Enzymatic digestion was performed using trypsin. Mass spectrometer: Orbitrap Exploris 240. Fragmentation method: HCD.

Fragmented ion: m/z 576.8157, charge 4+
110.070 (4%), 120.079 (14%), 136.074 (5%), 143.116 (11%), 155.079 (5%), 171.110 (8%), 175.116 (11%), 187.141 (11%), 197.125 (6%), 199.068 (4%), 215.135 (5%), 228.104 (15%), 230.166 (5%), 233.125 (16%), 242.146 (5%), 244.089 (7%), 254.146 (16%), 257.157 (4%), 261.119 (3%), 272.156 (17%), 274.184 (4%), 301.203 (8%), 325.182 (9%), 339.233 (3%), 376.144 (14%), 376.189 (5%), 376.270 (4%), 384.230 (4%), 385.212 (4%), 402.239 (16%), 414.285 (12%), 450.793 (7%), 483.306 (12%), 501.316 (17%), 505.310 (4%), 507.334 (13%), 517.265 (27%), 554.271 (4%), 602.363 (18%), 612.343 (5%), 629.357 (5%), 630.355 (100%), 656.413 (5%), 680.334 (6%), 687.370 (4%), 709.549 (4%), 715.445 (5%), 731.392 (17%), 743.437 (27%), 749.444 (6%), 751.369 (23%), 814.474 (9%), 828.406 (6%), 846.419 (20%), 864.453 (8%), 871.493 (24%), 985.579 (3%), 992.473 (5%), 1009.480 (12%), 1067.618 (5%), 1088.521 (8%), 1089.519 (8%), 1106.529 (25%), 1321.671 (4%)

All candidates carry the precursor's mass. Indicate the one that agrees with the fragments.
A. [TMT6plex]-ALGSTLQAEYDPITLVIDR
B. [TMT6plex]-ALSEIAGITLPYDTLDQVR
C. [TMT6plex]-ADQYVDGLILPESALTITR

B, sequence [TMT6plex]-ALSEIAGITLPYDTLDQVR. How many b and y ions match? 3 for A, 15 for B and 2 for C.

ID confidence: almost certain
Peak identities: 175.116 y1, 274.184 y2, 402.239 y3, 517.265 y4, 731.392 y6, 846.419 y7, 1009.480 y8, 1106.529 y9, 301.203 b1, 414.285 b2, 501.316 b3, 630.355 b4, 743.437 b5, 814.474 b6, 871.493 b7, 257.157 y2-NH3, 384.230 y3-H2O, 385.212 y3-NH3, 828.406 y7-H2O, 1088.521 y9-H2O, 483.306 b3-H2O, 612.343 b4-H2O, 1067.618 b9-H2O, 602.363 a4, 715.445 a5, 143.116 int. GI-CO, 171.110 int. GI, 187.141 int. IT-CO, 197.125 int. IT-H2O, 215.135 int. IT, 233.125 int. PY-CO, 242.146 int. IAG, 244.089 int. DQ, 254.146 int. GIT-H2O, 261.119 int. PY, 272.156 int. GIT, 376.144 int. PYD, 136.074 immonium Y, 230.166 tag ion, 1089.519 y9-H2O iso1